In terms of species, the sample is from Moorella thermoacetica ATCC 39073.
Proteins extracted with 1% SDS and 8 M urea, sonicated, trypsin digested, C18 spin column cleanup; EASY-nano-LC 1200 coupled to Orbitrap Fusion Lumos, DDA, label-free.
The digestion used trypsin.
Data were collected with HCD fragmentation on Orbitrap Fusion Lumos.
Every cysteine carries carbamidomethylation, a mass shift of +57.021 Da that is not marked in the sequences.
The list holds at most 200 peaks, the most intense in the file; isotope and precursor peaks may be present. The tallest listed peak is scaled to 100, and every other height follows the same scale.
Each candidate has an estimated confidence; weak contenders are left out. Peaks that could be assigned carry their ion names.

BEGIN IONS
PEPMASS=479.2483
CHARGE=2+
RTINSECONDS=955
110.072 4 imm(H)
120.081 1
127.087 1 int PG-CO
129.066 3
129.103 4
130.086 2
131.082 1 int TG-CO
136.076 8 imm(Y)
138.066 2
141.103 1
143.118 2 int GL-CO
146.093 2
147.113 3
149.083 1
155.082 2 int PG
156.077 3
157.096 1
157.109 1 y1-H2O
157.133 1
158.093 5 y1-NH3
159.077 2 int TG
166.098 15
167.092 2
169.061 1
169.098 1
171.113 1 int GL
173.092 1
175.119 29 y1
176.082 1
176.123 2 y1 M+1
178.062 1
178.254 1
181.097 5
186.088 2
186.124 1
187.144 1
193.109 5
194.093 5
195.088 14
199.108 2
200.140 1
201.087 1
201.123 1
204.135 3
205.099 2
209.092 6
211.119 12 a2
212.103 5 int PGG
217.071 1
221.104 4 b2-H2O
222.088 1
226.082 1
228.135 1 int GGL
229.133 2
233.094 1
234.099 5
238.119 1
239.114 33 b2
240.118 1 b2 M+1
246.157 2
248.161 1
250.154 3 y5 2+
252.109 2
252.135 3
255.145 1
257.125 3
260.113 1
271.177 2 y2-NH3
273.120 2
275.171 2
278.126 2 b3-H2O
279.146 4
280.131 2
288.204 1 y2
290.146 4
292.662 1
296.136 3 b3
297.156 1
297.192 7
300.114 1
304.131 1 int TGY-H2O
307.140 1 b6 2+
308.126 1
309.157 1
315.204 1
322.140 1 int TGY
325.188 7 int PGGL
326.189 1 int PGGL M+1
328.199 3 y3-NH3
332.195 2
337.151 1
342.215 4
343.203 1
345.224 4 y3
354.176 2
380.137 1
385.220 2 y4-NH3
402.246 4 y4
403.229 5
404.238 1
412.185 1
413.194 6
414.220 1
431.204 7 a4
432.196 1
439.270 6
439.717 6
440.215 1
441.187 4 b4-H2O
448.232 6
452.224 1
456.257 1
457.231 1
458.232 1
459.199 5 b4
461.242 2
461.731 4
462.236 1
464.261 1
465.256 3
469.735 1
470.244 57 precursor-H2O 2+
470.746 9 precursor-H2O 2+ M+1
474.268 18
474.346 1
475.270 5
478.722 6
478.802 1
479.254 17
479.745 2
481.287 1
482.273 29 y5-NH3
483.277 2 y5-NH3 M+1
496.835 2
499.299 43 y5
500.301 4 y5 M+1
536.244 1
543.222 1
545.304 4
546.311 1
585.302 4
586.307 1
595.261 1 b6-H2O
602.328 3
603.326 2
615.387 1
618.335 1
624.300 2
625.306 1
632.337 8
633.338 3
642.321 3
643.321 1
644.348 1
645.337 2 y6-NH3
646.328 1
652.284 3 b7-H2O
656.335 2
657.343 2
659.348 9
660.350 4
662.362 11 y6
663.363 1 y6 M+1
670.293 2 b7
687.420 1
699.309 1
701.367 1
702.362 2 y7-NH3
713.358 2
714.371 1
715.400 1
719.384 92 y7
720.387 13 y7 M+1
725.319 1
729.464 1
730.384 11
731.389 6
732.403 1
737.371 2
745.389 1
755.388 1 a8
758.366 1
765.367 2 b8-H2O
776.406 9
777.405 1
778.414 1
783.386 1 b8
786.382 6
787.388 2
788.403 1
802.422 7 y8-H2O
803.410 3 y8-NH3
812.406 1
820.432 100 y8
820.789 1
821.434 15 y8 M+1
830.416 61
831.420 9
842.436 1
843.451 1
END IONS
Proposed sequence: HTGYPGGLR, probability 99%
Calculated monoisotopic mass: 956.4828 Da
Mass error: -0.8 ppm
Species: Moorella thermoacetica